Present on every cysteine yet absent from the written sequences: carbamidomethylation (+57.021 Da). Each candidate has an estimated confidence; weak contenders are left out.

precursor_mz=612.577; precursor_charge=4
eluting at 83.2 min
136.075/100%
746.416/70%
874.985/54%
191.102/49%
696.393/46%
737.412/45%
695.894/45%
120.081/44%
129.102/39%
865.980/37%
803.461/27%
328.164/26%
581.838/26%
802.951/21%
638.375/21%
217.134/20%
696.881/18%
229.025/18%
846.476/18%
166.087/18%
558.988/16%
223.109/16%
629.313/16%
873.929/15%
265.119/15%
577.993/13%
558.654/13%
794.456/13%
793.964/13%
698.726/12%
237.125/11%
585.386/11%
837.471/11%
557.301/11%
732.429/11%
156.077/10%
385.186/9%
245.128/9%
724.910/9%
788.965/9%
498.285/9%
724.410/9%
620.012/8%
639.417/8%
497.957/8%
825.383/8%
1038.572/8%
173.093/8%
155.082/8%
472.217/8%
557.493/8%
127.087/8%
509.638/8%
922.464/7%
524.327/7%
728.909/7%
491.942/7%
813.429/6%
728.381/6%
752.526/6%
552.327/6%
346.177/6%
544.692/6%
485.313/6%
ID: KRALVAIGTHDLDTLSGPFTYTA (prob. 99%)
Chemical formula: C110H175N29O34; Monoisotopic mass: 2446.2856 Da; Intensity explained: 67%; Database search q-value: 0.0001; Protein match: Phenylalanine--tRNA ligase beta subunit (FARSB, Q9NSD9); Protein positions: 153-175
What each peak is:
* 120.08 = immonium F
* 127.09 = internal GP-CO
* 136.08 = immonium Y
* 155.08 = internal GP
* 173.09 = y2-H2O
* 191.10 = y2
* 217.13 = internal PF-CO
* 237.13 = internal TY-CO
* 245.13 = internal PF
* 265.12 = internal TY
* 328.16 = internal PFT-H2O
* 346.18 = internal PFT
* 497.96 = b14^3
* 524.33 = b10^2
* 581.84 = b11^2
* 638.38 = b12^2
* 695.89 = b13^2
* 696.39 = b13^2 13C
* 698.73 = b20^3
* 737.41 = b14-H2O^2
* 746.42 = b14^2
* 752.53 = b7
* 793.96 = b15-H2O^2
* 794.46 = b15-NH3^2
* 802.95 = b15^2
* 825.38 = y8-H2O
* 837.47 = b16-H2O^2
* 846.48 = b16^2
* 865.98 = b17-H2O^2
* 874.99 = b17^2
* 1038.57 = b20-H2O^2

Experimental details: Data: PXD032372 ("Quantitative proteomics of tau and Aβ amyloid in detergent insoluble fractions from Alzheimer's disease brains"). The specimen is from Homo sapiens. Sample conditions: material: frontal cortex; clinical group: Alzheimer's disease. Enzyme: Lys-N. The measurements used Orbitrap Eclipse as the mass spectrometer and HCD for fragmentation.